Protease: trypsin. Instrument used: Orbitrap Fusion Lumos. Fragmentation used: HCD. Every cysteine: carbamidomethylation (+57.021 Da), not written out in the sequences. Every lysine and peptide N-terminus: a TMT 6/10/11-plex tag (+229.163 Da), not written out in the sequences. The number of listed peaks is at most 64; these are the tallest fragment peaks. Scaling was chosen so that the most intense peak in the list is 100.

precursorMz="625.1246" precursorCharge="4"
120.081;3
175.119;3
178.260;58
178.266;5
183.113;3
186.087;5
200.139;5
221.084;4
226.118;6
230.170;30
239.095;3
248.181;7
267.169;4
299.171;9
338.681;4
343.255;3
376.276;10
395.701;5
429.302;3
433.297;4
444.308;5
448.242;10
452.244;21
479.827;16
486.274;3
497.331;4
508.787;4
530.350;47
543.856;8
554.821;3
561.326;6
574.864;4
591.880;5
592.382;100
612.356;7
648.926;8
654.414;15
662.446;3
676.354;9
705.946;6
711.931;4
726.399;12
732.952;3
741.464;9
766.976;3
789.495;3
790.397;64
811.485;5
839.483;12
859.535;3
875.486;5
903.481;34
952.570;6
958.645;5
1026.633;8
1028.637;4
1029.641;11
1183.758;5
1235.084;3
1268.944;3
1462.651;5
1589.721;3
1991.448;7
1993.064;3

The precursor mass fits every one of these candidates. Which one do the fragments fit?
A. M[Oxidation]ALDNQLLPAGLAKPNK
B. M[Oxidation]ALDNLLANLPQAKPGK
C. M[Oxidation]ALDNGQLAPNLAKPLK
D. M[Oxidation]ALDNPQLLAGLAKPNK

Choice B (M[Oxidation]ALDNLLANLPQAKPGK).

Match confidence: 0.99
Annotation: 186.087 = internal-AN; 226.118 = internal-PQ; 230.170 = intact tag; 299.171 = internal-LAN; 376.276 = y1; 429.302 = internal-AK; 433.297 = y2; 444.308 = y4^2+; 448.242 = b2; 479.827 = y5^2+; 497.331 = b3-CH4SO; 530.350 = y3; 543.856 = y6^2+; 561.326 = b3; 592.382 = y7^2+; 612.356 = b4-CH4SO; 648.926 = y8^2+; 654.414 = internal-PQAK; 676.354 = b4; 705.946 = y9^2+; 726.399 = b5-CH4SO; 732.952 = y10-NH3^2+; 741.464 = y10^2+; 789.495 = y11-NH3^2+; 790.397 = b5; 839.483 = b6-CH4SO; 875.486 = a6; 903.481 = b6; 952.570 = b7-CH4SO; 958.645 = y5; 1183.758 = y7